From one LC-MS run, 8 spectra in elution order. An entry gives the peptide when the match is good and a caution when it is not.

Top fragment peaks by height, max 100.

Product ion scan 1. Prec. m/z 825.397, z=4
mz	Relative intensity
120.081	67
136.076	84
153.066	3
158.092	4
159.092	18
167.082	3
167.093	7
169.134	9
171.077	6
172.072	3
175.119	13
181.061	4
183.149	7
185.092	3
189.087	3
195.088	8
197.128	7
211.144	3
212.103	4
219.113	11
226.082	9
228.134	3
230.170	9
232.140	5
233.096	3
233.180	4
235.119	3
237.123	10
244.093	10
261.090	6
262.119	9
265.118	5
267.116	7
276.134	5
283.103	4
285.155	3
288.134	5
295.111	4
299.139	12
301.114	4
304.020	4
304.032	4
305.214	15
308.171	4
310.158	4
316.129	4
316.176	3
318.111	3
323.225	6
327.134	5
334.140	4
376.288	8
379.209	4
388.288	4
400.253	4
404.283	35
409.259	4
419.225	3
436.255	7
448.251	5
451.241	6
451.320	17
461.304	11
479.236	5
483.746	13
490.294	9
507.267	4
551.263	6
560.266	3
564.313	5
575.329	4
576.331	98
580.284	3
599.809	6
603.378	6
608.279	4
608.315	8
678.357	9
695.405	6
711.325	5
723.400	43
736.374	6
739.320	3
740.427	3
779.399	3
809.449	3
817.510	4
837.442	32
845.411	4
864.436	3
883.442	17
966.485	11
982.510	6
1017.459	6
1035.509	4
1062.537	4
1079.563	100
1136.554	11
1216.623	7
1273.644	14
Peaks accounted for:
m/z 120.081: immonium F
m/z 136.076: immonium Y
m/z 158.092: y1-NH3+
m/z 167.093: internal GH-CO
m/z 169.134: internal PV-CO
m/z 171.077: internal ST-H2O
m/z 172.072: internal GN
m/z 175.119: y1+
m/z 189.087: internal ST
m/z 195.088: internal GH
m/z 197.128: internal PV
m/z 226.082: internal NE-H2O
m/z 228.134: internal NL
m/z 232.140: y2+
m/z 233.096: internal ME-CO
m/z 235.119: internal HP
m/z 237.123: internal TY-CO
m/z 244.093: internal NE
m/z 261.090: internal ME
m/z 262.119: internal FN
m/z 265.118: internal TY
m/z 267.116: internal YM-CO
m/z 276.134: internal FQ
m/z 283.103: internal EGN-H2O
m/z 285.155: internal GNL
m/z 295.111: internal YM
m/z 299.139: internal YY-CO
m/z 301.114: internal EGN
m/z 305.214: tag ion
m/z 308.171: internal LGH
m/z 318.111: internal MEG
m/z 327.134: internal YY
m/z 376.288: a1+
m/z 379.209: y3+
m/z 404.283: b1+
m/z 461.304: b2+
m/z 507.267: y4+
m/z 576.331: b3+
m/z 599.809: y10-H2O++
m/z 608.315: y5+
m/z 695.405: a4+
m/z 723.400: b4+
m/z 736.374: y6+
m/z 779.399: y14++
m/z 809.449: a5+
m/z 837.442: b5+
m/z 883.442: y7+
m/z 966.485: b6+
m/z 982.510: y8+
m/z 1035.509: b7-H2O+
m/z 1062.537: y9-NH3+
m/z 1079.563: y9+
m/z 1136.554: b8-H2O+
m/z 1216.623: y10+
m/z 1273.644: y11+
Leading candidate: [TMTpro]-VGDFNESTYYMEGNLGHPVFQTQFGR via the M+1 peak
P(correct): 99%
Matched intensity: 76%
Protein: Beta-ureidopropionase (Upb1, Q03248)
Residues: 202-227

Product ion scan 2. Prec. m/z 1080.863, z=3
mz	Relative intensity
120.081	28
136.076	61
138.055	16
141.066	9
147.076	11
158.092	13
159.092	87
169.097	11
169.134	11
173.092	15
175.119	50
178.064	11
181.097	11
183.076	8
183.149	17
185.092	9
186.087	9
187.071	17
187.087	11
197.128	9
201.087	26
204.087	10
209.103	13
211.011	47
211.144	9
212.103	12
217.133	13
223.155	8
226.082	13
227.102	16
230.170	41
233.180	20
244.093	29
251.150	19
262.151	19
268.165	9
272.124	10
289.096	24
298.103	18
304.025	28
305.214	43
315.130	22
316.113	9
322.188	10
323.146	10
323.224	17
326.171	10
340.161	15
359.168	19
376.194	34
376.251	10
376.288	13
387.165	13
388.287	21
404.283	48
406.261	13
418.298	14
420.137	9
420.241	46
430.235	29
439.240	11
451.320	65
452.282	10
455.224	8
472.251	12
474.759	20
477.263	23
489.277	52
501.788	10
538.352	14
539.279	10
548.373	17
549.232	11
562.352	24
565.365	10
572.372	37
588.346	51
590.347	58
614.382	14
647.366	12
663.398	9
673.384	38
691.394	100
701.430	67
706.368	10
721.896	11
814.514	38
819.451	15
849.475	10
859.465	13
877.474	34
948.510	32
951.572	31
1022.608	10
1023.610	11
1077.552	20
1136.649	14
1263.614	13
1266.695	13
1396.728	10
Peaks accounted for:
m/z 136.076: immonium Y
m/z 158.092: y1-NH3+
m/z 159.092: immonium W
m/z 173.092: internal AE-CO
m/z 175.119: y1+
m/z 183.076: internal AE-H2O
m/z 186.087: internal NA
m/z 187.071: internal AD
m/z 201.087: internal AE
m/z 209.103: internal AH
m/z 223.155: internal HL-CO
m/z 244.093: internal DQ
m/z 251.150: internal HL
m/z 262.151: y2+
m/z 272.124: internal AEA
m/z 289.096: internal C[Carbamidomethyl]Q
m/z 298.103: internal EAD-H2O
m/z 305.214: tag ion
m/z 315.130: internal ADQ
m/z 316.113: internal EAD
m/z 322.188: internal AHL
m/z 323.146: internal NAH
m/z 359.168: y3-NH3+
m/z 376.194: y3+
m/z 387.165: internal WAE
m/z 420.137: internal C[Carbamidomethyl]QM
m/z 420.241: b1+
m/z 472.251: y4-NH3+
m/z 477.263: b2+
m/z 489.277: y4+
m/z 562.352: a3+
m/z 588.346: y5+
m/z 590.347: b3+
m/z 663.398: a4+
m/z 673.384: b4-H2O+
m/z 691.394: b4+
m/z 701.430: y6+
m/z 814.514: y7+
m/z 849.475: a5+
m/z 859.465: b5-H2O+
m/z 877.474: b5+
m/z 948.510: b6+
m/z 951.572: y8+
m/z 1022.608: y9+
m/z 1023.610: y9+ isotope
m/z 1077.552: b7+
m/z 1136.649: y10+
m/z 1263.614: b9+
m/z 1396.728: y12+
Leading candidate: [TMTpro]-DGLTWAEADQYC[Carbamidomethyl]QMENAHLLVINSR via the M+2 peak
P(correct): 99%
Matched intensity: 60%
Protein: Asialoglycoprotein receptor 2 (Asgr2, P08290)
Residues: 187-211

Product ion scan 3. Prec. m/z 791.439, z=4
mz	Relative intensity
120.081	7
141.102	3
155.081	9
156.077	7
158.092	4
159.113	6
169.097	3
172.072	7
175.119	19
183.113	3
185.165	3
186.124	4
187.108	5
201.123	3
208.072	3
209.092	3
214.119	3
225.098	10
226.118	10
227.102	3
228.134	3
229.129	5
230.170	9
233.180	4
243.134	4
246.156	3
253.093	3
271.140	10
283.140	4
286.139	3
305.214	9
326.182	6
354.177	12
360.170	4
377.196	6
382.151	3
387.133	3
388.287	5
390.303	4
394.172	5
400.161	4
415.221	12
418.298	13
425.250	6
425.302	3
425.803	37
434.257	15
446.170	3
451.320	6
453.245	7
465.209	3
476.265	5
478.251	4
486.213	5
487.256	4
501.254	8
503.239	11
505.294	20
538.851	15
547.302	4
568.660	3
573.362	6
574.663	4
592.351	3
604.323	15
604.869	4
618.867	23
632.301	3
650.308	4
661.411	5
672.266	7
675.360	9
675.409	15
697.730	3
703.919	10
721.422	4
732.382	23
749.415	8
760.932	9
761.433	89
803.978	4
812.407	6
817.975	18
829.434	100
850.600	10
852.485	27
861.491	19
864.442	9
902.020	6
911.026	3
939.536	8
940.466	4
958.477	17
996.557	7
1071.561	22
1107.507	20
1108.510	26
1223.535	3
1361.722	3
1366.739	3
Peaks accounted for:
m/z 155.081: internal PG
m/z 158.092: y1-NH3+
m/z 159.113: internal SV-CO
m/z 169.097: internal SV-H2O
m/z 172.072: internal GN
m/z 175.119: y1+
m/z 183.113: internal IS-H2O
m/z 186.124: internal NV-CO
m/z 187.108: internal SV
m/z 201.123: internal IS
m/z 209.092: internal PE-H2O
m/z 214.119: internal NV
m/z 226.118: internal PGA
m/z 227.102: internal PE
m/z 228.134: internal GAV
m/z 229.129: y2-NH3+
m/z 243.134: internal LE
m/z 246.156: y2+
m/z 271.140: internal VGN
m/z 283.140: internal PGAG
m/z 286.139: internal LGD
m/z 305.214: tag ion
m/z 354.177: internal PGAGA
m/z 360.170: y3-NH3+
m/z 377.196: y3+
m/z 387.133: internal PEC[Carbamidomethyl]
m/z 390.303: a1+
m/z 415.221: y9++
m/z 418.298: b1+
m/z 425.803: b2++
m/z 446.170: internal C[Carbamidomethyl]LGD
m/z 453.245: internal PGAGAV
m/z 476.265: y4+
m/z 538.851: b4++
m/z 547.302: y5+
m/z 604.323: y6+
m/z 618.867: b5++
m/z 672.266: internal PEC[Carbamidomethyl]LGD
m/z 675.360: y7+
m/z 675.409: b6++
m/z 703.919: b7++
m/z 732.382: y8+
m/z 761.433: b8++
m/z 812.407: y9-NH3+
m/z 817.975: b9++
m/z 829.434: y9+
m/z 850.600: b2+
m/z 852.485: b10-H2O++
m/z 861.491: b10++
m/z 902.020: b11-H2O++
m/z 911.026: b11++
m/z 939.536: b12++
m/z 940.466: y10-H2O+
m/z 958.477: y10+
m/z 996.557: b13++
m/z 1071.561: y11+
Leading candidate: [TMTpro]-LK[TMTpro]PEC[Carbamidomethyl]LGDISVGNVLEPGAGAVMAR via the M+1 peak
P(correct): 99%
Matched intensity: 71%
Protein: 3-ketoacyl-CoA thiolase A, peroxisomal (Acaa1a, P21775)
Residues: 88-112

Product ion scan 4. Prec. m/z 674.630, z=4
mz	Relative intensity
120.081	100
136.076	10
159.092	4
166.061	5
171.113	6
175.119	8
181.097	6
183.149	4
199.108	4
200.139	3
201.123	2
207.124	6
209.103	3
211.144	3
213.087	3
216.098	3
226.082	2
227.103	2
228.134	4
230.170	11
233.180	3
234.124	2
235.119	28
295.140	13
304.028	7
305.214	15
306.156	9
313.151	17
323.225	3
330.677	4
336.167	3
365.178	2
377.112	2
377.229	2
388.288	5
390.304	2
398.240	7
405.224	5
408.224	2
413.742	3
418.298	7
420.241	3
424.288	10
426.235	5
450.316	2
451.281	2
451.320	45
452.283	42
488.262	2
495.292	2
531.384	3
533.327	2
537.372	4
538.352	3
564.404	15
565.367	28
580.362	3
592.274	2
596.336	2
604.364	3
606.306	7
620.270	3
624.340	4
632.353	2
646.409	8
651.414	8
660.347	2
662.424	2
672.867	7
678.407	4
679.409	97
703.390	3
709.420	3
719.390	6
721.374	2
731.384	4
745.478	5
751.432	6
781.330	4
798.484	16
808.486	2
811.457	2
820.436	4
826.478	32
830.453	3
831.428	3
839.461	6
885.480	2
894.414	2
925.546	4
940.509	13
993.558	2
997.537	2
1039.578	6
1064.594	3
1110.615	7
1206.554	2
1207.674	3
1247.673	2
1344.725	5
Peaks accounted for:
m/z 120.081: immonium F
m/z 171.113: internal AV
m/z 181.097: internal PT-H2O
m/z 183.149: internal LP-CO
m/z 199.108: internal PT
m/z 200.139: internal IN-CO
m/z 201.123: internal VT
m/z 207.124: internal PH-CO
m/z 209.103: internal HA
m/z 211.144: internal LP
m/z 216.098: internal TN
m/z 228.134: internal IN
m/z 235.119: internal PH
m/z 295.140: internal PTN-H2O
m/z 305.214: tag ion
m/z 306.156: internal PHA
m/z 313.151: internal PTN
m/z 377.112: internal TC[Carbamidomethyl]D
m/z 405.224: internal PHAV
m/z 424.288: a1+
m/z 426.235: internal PTNL
m/z 451.320: y1+
m/z 452.283: b1+
m/z 537.372: a2+
m/z 564.404: y2+
m/z 565.367: b2+
m/z 624.340: y8++
m/z 651.414: a3+
m/z 660.347: internal PTNLPH
m/z 672.867: y9++
m/z 679.409: b3+
m/z 798.484: a4+
m/z 826.478: b4+
m/z 839.461: y4+
m/z 885.480: y13++
m/z 925.546: b5+
m/z 940.509: y5+
m/z 1039.578: y6+
m/z 1110.615: y7+
m/z 1247.673: y8+
m/z 1344.725: y9+
Leading candidate: [TMTpro]-FINFVPTNLPHAVTC[Carbamidomethyl]DIK[TMTpro] via the M+1 peak
P(correct): 99%
Matched intensity: 73%

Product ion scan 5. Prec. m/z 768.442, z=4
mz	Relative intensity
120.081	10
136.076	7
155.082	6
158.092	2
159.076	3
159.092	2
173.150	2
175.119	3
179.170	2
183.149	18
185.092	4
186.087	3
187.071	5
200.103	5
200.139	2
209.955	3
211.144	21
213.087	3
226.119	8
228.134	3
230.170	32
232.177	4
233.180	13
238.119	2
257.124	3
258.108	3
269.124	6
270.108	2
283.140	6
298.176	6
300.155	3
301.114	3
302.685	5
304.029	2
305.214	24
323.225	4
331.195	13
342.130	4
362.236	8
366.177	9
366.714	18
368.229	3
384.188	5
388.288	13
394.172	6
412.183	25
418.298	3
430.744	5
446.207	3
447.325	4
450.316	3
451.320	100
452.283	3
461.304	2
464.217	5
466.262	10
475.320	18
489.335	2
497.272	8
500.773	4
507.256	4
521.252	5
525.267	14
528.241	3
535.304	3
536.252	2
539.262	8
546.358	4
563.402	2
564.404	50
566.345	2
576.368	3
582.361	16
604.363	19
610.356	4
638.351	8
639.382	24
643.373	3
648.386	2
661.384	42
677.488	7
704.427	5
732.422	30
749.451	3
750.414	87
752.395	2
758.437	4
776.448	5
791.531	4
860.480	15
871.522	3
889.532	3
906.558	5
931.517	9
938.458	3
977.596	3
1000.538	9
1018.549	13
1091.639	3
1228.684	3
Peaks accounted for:
m/z 186.087: internal GAG
m/z 226.119: internal PGA
m/z 257.124: internal GAQ
m/z 258.108: internal EGA
m/z 283.140: internal PGAG
m/z 298.176: internal SPL
m/z 300.155: internal IEG
m/z 301.114: internal NAD
m/z 305.214: tag ion
m/z 362.236: b1+
m/z 384.188: internal QASP
m/z 412.183: internal PGAGE
m/z 447.325: a2+
m/z 451.320: y1+
m/z 475.320: b2+
m/z 525.267: internal PGAGEI
m/z 564.404: y2+
m/z 576.368: a3+
m/z 604.363: b3+
m/z 643.373: b4-H2O+
m/z 661.384: b4+
m/z 677.488: y3+
m/z 704.427: a5+
m/z 732.422: b5+
m/z 791.531: y4+
m/z 860.480: b6+
m/z 889.532: y5-NH3+
m/z 906.558: y5+
m/z 931.517: b7+
m/z 977.596: y6+
m/z 1000.538: b8-H2O+
m/z 1018.549: b8+
m/z 1091.639: y7+
m/z 1228.684: b10+
Leading candidate: [TMTpro]-GIEGAQASPLIPGAGEIINADNIIK[TMTpro] via the M+1 peak
P(correct): 99%
Matched intensity: 49%
Protein: ATP-binding cassette sub-family D member 3 (Abcd3, P16970)
Residues: 417-441

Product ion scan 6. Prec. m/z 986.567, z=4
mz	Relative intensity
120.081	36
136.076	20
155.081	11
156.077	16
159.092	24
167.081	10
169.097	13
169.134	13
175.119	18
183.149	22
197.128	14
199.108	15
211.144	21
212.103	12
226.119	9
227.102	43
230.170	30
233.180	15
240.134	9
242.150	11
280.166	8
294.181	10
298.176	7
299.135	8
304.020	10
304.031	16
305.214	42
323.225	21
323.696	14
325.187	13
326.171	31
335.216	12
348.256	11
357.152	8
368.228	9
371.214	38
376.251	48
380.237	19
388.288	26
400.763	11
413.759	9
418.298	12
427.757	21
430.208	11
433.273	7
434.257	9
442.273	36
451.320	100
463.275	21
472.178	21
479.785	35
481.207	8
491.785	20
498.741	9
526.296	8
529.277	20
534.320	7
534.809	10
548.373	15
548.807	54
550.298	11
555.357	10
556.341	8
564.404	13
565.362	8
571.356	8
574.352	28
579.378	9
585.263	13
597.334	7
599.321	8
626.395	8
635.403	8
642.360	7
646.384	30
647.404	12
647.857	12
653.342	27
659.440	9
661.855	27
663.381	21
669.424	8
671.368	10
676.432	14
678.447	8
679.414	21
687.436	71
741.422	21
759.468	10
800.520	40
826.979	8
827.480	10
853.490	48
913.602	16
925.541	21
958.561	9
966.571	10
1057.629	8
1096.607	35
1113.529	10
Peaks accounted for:
m/z 305.214: tag ion
m/z 348.256: a1+
m/z 376.251: b1+
m/z 451.320: y1+
m/z 556.341: b3-H2O+
m/z 574.352: b3+
m/z 659.440: a4+
m/z 669.424: b4-H2O+
m/z 679.414: y3+
m/z 687.436: b4+
m/z 800.520: b5+
m/z 913.602: b6+
Leading candidate: [TMTpro]-APTIILPLPGSGVDQLC[Carbamidomethyl]VDILHSEK[TMTpro]PMK[TMTpro] via the M+2 peak
P(correct): 90%
Matched intensity: 22%
Protein: Inter alpha-trypsin inhibitor, heavy chain 4 (Itih4, F7EYF5)
Residues: 741-768

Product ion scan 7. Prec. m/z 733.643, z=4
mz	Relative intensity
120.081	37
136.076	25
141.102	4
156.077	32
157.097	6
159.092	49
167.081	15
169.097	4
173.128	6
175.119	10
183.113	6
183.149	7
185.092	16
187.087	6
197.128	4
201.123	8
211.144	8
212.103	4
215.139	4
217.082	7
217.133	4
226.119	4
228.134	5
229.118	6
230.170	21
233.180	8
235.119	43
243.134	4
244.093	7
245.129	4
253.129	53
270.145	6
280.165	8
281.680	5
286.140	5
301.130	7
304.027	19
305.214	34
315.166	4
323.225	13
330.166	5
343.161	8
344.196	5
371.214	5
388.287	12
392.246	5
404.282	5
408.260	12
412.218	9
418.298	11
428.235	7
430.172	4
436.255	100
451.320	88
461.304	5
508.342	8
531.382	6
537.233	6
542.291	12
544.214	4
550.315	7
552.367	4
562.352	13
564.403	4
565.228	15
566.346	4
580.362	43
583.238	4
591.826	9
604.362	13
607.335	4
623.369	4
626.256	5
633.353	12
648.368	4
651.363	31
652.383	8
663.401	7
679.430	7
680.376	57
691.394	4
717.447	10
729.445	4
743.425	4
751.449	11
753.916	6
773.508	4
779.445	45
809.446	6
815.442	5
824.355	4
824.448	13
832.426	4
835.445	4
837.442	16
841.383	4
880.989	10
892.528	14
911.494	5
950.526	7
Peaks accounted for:
m/z 159.092: immonium W
m/z 281.680: y2-H2O++
m/z 305.214: tag ion
m/z 330.166: internal LSE
m/z 343.161: internal LND
m/z 392.246: b1+
m/z 451.320: y1+
m/z 550.315: b3+
m/z 562.352: y2-H2O+
m/z 580.362: y2+
m/z 623.369: a4+
m/z 633.353: b4-H2O+
m/z 651.363: b4+
m/z 679.430: y3+
m/z 809.446: a5+
m/z 837.442: b5+
m/z 950.526: b6+
Leading candidate: [TMTpro]-SGTTWLSEIVDM[Oxidation]VLNDGNVEK[TMTpro]
P(correct): 80%

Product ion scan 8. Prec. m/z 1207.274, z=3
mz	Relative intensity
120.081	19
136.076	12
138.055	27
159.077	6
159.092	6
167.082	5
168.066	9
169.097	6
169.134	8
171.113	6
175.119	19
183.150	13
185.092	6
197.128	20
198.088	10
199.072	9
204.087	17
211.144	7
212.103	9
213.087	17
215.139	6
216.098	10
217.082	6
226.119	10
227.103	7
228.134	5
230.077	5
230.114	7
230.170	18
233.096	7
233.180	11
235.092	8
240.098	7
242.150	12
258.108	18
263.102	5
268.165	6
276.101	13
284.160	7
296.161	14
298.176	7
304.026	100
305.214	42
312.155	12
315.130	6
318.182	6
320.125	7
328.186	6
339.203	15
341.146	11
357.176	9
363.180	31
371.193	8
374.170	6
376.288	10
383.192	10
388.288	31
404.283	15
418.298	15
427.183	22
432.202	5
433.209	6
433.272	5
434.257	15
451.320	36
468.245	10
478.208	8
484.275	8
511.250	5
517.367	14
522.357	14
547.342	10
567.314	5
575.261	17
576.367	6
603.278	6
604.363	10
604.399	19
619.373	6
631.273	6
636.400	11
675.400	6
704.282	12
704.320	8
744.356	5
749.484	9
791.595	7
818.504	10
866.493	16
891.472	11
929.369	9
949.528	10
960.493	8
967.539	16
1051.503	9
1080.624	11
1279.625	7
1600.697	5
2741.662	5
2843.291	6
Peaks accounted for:
m/z 120.081: immonium F
m/z 159.092: immonium W
m/z 175.119: y1+
m/z 305.214: tag ion
m/z 363.180: y3+
m/z 376.288: a1+
m/z 404.283: b1+
m/z 478.208: y4+
m/z 517.367: b2+
m/z 575.261: y5+
m/z 604.399: b3+
m/z 866.493: b5+
m/z 929.369: y8+
m/z 949.528: b6-H2O+
m/z 967.539: b6+
m/z 1080.624: b7+
m/z 1600.697: y14+
Leading candidate: [TMTpro]-VLSFDTLVDNISVDPVTGDLWVGC[Carbamidomethyl]HPN[Deamidated]GMR via the M+1 peak
P(correct): 90%
Matched intensity: 23%
Protein: Serum paraoxonase/arylesterase 1 (Pon1, P55159)
Residues: 261-290

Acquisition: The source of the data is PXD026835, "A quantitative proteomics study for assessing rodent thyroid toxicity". The sample was sourced from Rattus norvegicus. Male Wistar rats were fed the direct thyroid toxicant propylthiouracil or the indirect toxicant phenytoin at two doses for 2 or 4 weeks, or 4 weeks plus 2 weeks recovery, with vehicle-diet controls, to study thyroid toxicity by multi-omics. Liver and thyroid proteomes were measured in TMTpro 16-plex mixes, each combining treatment groups, controls and a pooled reference. The runs here are the two fractions of one liver TMT mix. Experimental condition: strain: Wistar (RjHan:WI), male; material: liver; fraction: 2. The peptides result from digestion with trypsin. Measured on Q Exactive HF (HCD).